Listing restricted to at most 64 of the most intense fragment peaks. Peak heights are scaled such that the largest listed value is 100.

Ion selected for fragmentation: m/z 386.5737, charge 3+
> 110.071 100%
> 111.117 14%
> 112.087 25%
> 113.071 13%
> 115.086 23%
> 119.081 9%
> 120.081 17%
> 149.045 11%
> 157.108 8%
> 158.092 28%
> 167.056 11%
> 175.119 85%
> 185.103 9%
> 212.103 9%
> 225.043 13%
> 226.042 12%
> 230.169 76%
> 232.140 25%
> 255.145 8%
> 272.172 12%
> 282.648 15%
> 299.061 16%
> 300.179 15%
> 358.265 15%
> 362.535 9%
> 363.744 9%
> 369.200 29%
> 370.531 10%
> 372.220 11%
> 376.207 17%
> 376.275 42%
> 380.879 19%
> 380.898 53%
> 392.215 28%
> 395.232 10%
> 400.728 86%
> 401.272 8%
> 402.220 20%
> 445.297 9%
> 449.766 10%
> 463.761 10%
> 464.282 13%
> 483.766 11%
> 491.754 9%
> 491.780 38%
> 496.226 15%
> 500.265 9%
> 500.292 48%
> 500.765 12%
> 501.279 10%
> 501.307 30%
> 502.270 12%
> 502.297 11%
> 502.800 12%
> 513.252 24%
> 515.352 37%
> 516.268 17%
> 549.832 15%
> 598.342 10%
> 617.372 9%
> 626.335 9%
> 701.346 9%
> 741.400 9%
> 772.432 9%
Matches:
- RNNQIRK[TMT6plex] [70%]
- none of these [30%]
Measured neutral mass: 1156.699 Da
Peaks accounted for: y1 +K[TMT6plex] at 376.275, y6²⁺ at 501.307, b4 at 513.252, b5 +I at 626.335, y1-H2O at 358.265, y2-NH3 at 515.352, b4-NH3 at 496.226, a5 at 598.342, prec-NH3³⁺ at 380.898, imm. R-NH3 at 112.087, cleaved tag at 230.169

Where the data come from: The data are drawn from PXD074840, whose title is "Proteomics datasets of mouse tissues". Sample: Mus musculus. Sample details: strain: C57BL/6N; sex: male and female mixed in TMT set. Proteolysis: trypsin. Mass spectrometer Orbitrap Exploris 240, fragmentation HCD.